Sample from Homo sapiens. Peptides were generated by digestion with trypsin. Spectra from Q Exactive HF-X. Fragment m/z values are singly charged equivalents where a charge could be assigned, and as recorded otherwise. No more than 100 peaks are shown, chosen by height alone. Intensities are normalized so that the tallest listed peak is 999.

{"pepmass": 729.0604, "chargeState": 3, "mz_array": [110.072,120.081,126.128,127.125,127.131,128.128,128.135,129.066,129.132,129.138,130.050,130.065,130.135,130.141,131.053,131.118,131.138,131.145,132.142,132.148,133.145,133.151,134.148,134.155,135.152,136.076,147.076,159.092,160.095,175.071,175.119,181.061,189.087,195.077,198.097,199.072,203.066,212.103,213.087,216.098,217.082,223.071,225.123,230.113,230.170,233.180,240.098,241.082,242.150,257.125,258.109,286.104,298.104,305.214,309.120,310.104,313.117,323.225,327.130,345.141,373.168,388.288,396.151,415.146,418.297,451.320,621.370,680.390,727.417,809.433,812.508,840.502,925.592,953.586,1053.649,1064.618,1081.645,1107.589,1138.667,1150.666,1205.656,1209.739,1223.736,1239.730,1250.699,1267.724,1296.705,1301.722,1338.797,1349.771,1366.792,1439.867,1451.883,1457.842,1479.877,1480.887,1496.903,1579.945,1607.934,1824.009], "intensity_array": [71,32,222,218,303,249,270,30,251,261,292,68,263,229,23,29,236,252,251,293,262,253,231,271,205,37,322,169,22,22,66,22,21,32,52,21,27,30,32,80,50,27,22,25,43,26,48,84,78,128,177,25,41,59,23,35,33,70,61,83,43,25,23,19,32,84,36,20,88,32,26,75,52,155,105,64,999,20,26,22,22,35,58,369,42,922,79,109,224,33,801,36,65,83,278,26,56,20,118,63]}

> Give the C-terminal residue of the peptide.
Glutamine, symbol Q.

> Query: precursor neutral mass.
The m/z less the proton mass (1.00728), all multiplied by 3, is 2184.159 Da.

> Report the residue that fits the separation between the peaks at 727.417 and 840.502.
The step is 113.085; leucine or isoleucine (L/I) has residue mass 113.084 and matches it.

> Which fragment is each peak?
immonium H 110.072
reporter 126.128
reporter 127.125
reporter 127.131
reporter 128.128
reporter 128.135
y1-H2O 129.066
reporter 129.132
reporter 129.138
reporter 130.135
reporter 130.141
reporter 131.138
reporter 131.145
reporter 132.142
reporter 132.148
reporter 133.145
reporter 133.151
reporter 134.148
reporter 134.155
reporter 135.152
y1 147.076
immonium W 159.092
immonium W 13C 160.095
int. DS-CO 175.071
int. TD-CO 189.087
int. TD-H2O 199.072
int. DS 203.066
int. QT-H2O 212.103
int. SQ 216.098
int. TD 217.082
int. QT 230.113
int. LQ 242.150
y2-H2O 257.125
y2-NH3 258.109
whole tag 305.214
y3-NH3 345.141
b3 727.417
a4 812.508
b4 840.502
a5 925.592
b5 953.586
a6 1053.649
b6-NH3 1064.618
b6 1081.645
a7 1239.730
b7-NH3 1250.699
b7 1267.724
a8 1338.797
b8-NH3 1349.771
b8 1366.792
a9 1451.883
b9 1479.877
b9 13C 1480.887
a10 1579.945
b10 1607.934
b12 1824.009

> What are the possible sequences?
1. [TMTpro]-RHEILQWVLQTDSQQ [99%]

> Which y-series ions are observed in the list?
y1.

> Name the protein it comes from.
Leucine-rich repeat-containing protein 59 (LRRC59, Q96AG4), residues 293 to 307.

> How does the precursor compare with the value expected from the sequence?
The expected m/z is 729.0610, making the error -0.8 ppm.

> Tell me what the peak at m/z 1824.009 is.
The ion at m/z 1824.009 is b12, corresponding to the first 12 residues (RHEILQWVLQTD), charge 1+.